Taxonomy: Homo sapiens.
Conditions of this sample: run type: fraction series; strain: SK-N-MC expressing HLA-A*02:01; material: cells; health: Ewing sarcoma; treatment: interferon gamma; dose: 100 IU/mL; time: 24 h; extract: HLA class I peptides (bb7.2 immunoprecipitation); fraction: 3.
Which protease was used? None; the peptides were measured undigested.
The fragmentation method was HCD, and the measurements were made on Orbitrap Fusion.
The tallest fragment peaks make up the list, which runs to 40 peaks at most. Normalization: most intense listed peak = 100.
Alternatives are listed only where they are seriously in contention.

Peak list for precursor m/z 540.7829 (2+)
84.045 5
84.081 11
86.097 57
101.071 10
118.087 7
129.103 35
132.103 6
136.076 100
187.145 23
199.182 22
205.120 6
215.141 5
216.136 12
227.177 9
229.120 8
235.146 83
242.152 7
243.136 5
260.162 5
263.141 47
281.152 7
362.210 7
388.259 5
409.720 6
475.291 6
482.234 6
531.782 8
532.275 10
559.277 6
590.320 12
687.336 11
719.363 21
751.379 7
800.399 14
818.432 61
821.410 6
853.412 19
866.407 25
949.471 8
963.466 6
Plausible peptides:
- YVVEDSKQL	secure
Elemental formula: C48H77N11O17
Mass error: +1.3 ppm
Explained intensity: 71%
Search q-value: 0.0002
From protein: Trafficking protein particle complex subunit 8 (TRAPPC8, Q9Y2L5)
Residues: 1247-1255
Measured neutral mass: 1079.551 Da
Interpreted peaks:
84.045 5 Imm-E-H2O
84.081 11 Imm-K-NH3
86.097 57 Imm-L/I
101.071 10 Imm-Q
118.087 7 unassigned
129.103 35 unassigned
132.103 6 y1
136.076 100 Imm-Y
187.145 23 unassigned
199.182 22 unassigned
205.120 6 unassigned
215.141 5 unassigned
216.136 12 int SK
227.177 9 unassigned
229.120 8 int VE
235.146 83 a2
242.152 7 y2-H2O
243.136 5 y2-NH3
260.162 5 y2
263.141 47 b2
281.152 7 unassigned
362.210 7 b3
388.259 5 y3
409.720 6 y7²⁺
475.291 6 y4
482.234 6 unassigned
531.782 8 parent-H2O²⁺
532.275 10 parent-NH3²⁺
559.277 6 unassigned
590.320 12 y5
687.336 11 unassigned
719.363 21 y6
751.379 7 unassigned
800.399 14 unassigned
818.432 61 y7
821.410 6 b7
853.412 19 unassigned
866.407 25 unassigned
949.471 8 b8
963.466 6 unassigned
Probably co-isolated: TLDNRAEYV [z=2] - 118.087 = y1; 215.141 = b2; 281.152 = y2; 751.379 = y6; 800.399 = b7; 866.407 = y7; 963.466 = b8